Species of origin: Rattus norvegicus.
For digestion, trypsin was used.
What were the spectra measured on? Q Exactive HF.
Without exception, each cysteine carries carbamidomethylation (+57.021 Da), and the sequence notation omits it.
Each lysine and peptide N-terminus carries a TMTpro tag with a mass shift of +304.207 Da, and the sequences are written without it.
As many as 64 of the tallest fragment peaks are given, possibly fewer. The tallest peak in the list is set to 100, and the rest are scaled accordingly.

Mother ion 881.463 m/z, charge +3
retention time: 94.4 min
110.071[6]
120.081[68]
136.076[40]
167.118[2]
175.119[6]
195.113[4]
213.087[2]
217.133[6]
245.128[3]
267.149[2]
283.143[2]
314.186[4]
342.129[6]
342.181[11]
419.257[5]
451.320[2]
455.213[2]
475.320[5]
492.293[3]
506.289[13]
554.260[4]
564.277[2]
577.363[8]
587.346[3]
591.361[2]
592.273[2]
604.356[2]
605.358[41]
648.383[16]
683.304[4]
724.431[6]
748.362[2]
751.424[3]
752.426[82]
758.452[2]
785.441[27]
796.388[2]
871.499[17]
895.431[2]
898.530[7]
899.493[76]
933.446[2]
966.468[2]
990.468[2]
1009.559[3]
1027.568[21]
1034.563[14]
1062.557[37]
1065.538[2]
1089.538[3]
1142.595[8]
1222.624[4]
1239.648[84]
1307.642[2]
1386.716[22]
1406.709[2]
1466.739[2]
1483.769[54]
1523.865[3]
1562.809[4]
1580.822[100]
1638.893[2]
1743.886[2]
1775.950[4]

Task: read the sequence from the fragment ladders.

The 3+ precursor ion, m/z 881.463, has neutral mass 2641.367 Da.

y series, read from the C-terminus, beginning at water plus a proton (19.018):
y1 175.119: +156.101 = R
y ion 492.293: +317.174 = a gap, left open
y ion 591.361: +99.068 = V
y ion 648.383: +57.022 = G
y ion 785.441: +137.058 = H
y ion 898.530: +113.089 = L/I
y ion 1027.568: +129.038 = E
y ion 1142.595: +115.027 = D
y ion 1239.648: +97.053 = P
y ion 1386.716: +147.068 = F
y ion 1483.769: +97.053 = P
y ion 1580.822: +97.053 = P
y ion 1743.886: +163.064 = Y
Last y -> MH+ (whole peptide): 898.49 = a gap, left open

b series, N-terminal residue first, counted from a proton (1.007):
b1 419.257: +418.250 = N with the terminal +304.21
b2 506.289: +87.032 = S
b3 605.358: +99.069 = V
b4 752.426: +147.068 = F
b5 899.493: +147.067 = F
b6 1062.557: +163.064 = Y

That gives NSVFFYPPFPDELHGV[317.174 Da]R; these steps do not settle the rest. Leu and Ile weigh the same, so both are written L.

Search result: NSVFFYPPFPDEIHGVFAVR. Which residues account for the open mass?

317.174 = FAV (calculated 317.174)
The whole peptide comes to 2641.365 Da, against 2641.367 measured.

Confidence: near certain
Ions assigned:
m/z 175.119: y1
m/z 492.293: y4
m/z 591.361: y5
m/z 648.383: y6
m/z 785.441: y7
m/z 898.530: y8
m/z 1027.568: y9
m/z 1142.595: y10
m/z 1239.648: y11
m/z 1386.716: y12
m/z 1483.769: y13
m/z 1580.822: y14
m/z 1743.886: y15
m/z 419.257: b1
m/z 506.289: b2
m/z 605.358: b3
m/z 752.426: b4
m/z 899.493: b5
m/z 1062.557: b6
m/z 1009.559: y9-H2O
m/z 1222.624: y11-NH3
m/z 1466.739: y13-NH3
m/z 1562.809: y14-H2O
m/z 587.346: b3-H2O
m/z 577.363: a3
m/z 724.431: a4
m/z 871.499: a5
m/z 1034.563: a6
m/z 167.118: int PP-CO
m/z 195.113: int PP
m/z 213.087: int PD
m/z 217.133: int PF-CO
m/z 245.128: int PF
m/z 342.129: int PDE
m/z 342.181: int PPF
m/z 455.213: int PDEI
m/z 554.260: int PPFPD
m/z 592.273: int PDEIH
m/z 683.304: int PPFPDE
m/z 110.071: Imm-H
m/z 120.081: Imm-F
m/z 136.076: Imm-Y